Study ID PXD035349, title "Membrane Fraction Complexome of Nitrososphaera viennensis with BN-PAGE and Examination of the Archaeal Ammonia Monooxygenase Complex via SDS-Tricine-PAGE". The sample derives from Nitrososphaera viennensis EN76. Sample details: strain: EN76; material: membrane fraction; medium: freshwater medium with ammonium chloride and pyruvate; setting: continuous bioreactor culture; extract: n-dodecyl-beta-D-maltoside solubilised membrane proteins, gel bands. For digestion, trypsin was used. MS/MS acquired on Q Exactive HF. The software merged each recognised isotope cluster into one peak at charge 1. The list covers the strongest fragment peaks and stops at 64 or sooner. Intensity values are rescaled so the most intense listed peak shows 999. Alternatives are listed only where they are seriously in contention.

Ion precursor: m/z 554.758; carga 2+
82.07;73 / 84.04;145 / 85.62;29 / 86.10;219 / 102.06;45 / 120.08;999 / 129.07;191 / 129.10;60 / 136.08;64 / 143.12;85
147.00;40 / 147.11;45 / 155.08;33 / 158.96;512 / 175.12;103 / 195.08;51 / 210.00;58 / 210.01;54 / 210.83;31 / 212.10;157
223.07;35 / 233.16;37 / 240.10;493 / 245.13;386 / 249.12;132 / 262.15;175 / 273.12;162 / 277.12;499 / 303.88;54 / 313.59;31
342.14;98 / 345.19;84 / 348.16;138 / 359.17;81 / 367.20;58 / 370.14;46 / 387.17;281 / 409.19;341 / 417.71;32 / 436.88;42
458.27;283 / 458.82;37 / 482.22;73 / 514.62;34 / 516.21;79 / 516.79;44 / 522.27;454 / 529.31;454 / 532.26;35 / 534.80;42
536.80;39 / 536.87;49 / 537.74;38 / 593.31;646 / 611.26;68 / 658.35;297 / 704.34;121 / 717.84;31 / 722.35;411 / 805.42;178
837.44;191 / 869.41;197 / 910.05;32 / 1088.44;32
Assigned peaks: 175.12 y(1) | 262.15 y(2) | 409.19 y(3) | 522.27 y(4) | 593.31 y(5) | 722.35 y(6) | 869.41 y(7) | 240.10 b(2) | 387.17 b(3) | 516.21 b(4) | 345.19 y(3)-CH4SO | 458.27 y(4)-CH4SO | 529.31 y(5)-CH4SO | 658.35 y(6)-CH4SO | 704.34 y(6)-H2O | 805.42 y(7)-CH4SO | 223.07 b(2)-NH3 | 370.14 b(3)-NH3 | 84.04 a(1) | 212.10 a(2) | 359.17 a(3) | 249.12 int(FE-CO) | 277.12 int(FE) | 348.16 int(FEA) | 86.10 immonium L/I | 102.06 immonium E | 120.08 immonium F
Peptide: [Gln->pyro-Glu]-QQFEALM[Oxidation]SR (very strong, 99%)
Modified residues: cyclisation to pyroglutamate on the N-terminus and oxidation on M7
Monoisotopic mass: 1107.5019 Da
Backbone bonds with an ion: 7 of 8
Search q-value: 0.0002
Source protein: Sulfurtransferase (NVIE_000340, A0A060HM05)
Location: 90-98
Organism: Nitrososphaera viennensis
Neutral mass: 1107.501 Da
Residues whose order the peaks leave open: Q1-Q2